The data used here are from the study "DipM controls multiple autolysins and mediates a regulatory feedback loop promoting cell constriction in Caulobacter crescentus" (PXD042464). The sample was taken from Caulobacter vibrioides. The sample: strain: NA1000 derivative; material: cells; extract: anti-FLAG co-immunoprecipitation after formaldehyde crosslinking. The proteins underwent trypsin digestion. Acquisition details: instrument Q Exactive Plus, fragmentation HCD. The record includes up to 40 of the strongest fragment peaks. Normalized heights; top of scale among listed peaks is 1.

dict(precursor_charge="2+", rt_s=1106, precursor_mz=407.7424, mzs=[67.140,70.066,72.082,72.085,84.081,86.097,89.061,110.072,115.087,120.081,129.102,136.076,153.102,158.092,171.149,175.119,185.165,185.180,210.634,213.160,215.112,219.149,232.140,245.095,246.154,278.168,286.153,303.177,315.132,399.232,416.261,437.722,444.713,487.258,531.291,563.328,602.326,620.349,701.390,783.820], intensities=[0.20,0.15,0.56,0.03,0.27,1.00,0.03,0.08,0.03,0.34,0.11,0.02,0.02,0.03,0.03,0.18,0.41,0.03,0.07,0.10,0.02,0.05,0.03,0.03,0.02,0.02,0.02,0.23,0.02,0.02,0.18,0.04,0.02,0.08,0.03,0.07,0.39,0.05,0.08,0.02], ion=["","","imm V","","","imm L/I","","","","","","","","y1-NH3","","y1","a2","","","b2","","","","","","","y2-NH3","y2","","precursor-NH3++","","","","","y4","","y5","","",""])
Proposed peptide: VLAIDQR
Match probability: 80%
Could also be: VLADIQR (prob. 10%)
Observed mass: 813.470 Da